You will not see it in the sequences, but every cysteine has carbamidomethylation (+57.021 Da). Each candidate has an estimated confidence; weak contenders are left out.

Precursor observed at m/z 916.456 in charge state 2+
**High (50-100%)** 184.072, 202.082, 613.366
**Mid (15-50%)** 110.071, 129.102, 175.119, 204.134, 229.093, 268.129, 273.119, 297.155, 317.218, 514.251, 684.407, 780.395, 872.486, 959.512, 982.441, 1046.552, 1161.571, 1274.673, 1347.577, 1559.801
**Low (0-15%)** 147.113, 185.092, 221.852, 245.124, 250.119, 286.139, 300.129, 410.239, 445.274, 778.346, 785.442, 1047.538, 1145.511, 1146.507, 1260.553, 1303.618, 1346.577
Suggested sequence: (carb)-SAAPSTLDSSSTAPAQLGK
Confidence: high, 99%
Not ruled out: none close
Matched intensity: 77%; Protein match: Signal recognition particle receptor subunit beta (SRPRB, Q9Y5M8); Neutral mass: 1830.897 Da; Order taken from the database: S1-A2, P4-T6, P14-A15
Matched peaks:
| m/z | ion |
|---|---|
| 129.102 | y1-H2O |
| 147.113 | y1 |
| 184.072 | b2-H2O |
| 185.092 | int. PS |
| 202.082 | b2 |
| 204.134 | y2 |
| 245.124 | a3 |
| 268.129 | int. PST-H2O |
| 273.119 | b3 |
| 286.139 | int. PST |
| 297.155 | int. PAQ |
| 317.218 | y3 |
| 410.239 | int. PAQL |
| 445.274 | y4 |
| 514.251 | int. PSTLD |
| 613.366 | y6 |
| 684.407 | y7 |
| 780.395 | y16 2+ |
| 785.442 | y8 |
| 872.486 | y9 |
| 959.512 | y10 |
| 1046.552 | y11 |
| 1161.571 | y12 |
| 1274.673 | y13 |
| 1559.801 | y16 |

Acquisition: The sample originates from Homo sapiens. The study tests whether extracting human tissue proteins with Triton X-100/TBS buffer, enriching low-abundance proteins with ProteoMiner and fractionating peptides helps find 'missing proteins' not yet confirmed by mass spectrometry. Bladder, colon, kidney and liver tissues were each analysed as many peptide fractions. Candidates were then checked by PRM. The sample: material: liver tissue; method: LC-MS/MS, Q Exactive HF. The protease used was trypsin. Precursors were fragmented using HCD.